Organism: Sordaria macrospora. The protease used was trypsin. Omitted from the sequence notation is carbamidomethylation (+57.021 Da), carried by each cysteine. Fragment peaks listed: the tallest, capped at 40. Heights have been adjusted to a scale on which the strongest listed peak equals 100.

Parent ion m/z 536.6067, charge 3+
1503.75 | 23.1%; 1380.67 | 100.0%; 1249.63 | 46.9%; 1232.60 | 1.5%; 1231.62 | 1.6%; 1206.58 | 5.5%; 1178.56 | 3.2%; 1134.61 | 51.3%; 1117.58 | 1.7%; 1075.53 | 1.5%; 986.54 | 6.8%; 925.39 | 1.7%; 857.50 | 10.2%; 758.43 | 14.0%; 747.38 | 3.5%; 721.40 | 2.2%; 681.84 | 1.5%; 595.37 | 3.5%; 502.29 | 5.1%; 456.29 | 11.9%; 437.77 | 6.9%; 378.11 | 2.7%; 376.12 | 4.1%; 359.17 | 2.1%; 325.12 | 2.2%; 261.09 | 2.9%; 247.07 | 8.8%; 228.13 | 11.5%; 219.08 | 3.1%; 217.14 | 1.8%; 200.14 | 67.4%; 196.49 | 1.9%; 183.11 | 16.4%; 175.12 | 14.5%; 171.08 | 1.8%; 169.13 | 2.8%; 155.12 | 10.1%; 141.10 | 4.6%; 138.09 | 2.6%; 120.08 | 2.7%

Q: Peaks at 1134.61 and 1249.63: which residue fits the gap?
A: The spacing of 115.02 matches aspartate (D), whose residue mass is 115.03.

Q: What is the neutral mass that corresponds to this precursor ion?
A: By the relation M = (m/z − 1.00728) × 3, M is 1606.798 Da.

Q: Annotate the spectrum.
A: [(175.12, "y1"), (456.29, "y4"), (437.77, "y7++"), (502.29, "y8++"), (1134.61, "y9"), (1249.63, "y10"), (1380.67, "y11"), (747.38, "y12++"), (228.13, "b2"), (359.17, "b3"), (681.84, "b11++"), (595.37, "y5-NH3"), (758.43, "y6-NH3"), (857.50, "y7-NH3"), (986.54, "y8-NH3"), (1117.58, "y9-NH3"), (1231.62, "y10-H2O"), (1232.60, "y10-NH3"), (200.14, "a2"), (219.08, "MD-CO internal"), (247.07, "MD internal"), (261.09, "ME internal"), (376.12, "DME internal"), (378.11, "MDM internal")]

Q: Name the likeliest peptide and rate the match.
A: NLMDMEVYRPLAR, probability 99%

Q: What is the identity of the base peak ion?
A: m/z 1380.67, ion y11, the last 11 residues (MDMEVYRPLAR), charge 1+.